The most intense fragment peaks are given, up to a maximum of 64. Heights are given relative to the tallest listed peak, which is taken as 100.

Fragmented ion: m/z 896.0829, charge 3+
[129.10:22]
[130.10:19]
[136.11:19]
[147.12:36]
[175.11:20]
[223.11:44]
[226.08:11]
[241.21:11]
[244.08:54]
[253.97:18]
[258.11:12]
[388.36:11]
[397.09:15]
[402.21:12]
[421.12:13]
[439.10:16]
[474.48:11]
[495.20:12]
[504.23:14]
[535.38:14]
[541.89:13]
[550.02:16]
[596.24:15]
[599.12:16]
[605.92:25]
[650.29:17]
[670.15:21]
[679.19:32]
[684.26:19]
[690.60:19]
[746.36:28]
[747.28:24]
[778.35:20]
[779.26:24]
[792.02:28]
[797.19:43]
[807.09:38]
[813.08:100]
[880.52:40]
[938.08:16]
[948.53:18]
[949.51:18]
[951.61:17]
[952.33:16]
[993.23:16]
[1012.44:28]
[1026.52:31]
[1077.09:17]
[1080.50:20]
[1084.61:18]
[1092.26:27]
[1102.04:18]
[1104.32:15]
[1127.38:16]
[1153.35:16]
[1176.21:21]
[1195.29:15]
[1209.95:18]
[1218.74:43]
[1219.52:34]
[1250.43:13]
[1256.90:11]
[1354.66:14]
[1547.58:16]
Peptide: SYPGVMHSTNQEEM[Oxidation]MAVKDFLQK (50%); or SYPGVMHSTNQEEMM[Oxidation]AVKDFLQK (40%); or SYPGVM[Oxidation]HSTNQEEMMAVKDFLQK (5%)
Assigned peaks, assuming the first: y1 +K at 147.12, y3 +LQ at 388.36, y4 +F at 535.38, y5 +D at 650.29, y6 +K at 778.35, y8 +AV at 948.53, y13²⁺ at 807.09, y17²⁺ at 1026.52, y18²⁺ +M at 1092.26, y21²⁺ +PGV at 1218.74, y21³⁺ at 813.08, b5 at 504.23, y1-H2O at 129.10, y2-NH3 at 258.11, a2 at 223.11, Imm-Y at 136.11

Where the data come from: Species sampled: Xenopus laevis. Conditions of this sample: material: egg extract; extract: biotinylated H3.3 N-terminal tail peptide pull-down, streptavidin beads. The peptides result from digestion with trypsin. The instrument in this experiment was Orbitrap Fusion; ions were fragmented by HCD. Expect fragment mass errors of up to 0.5 m/z.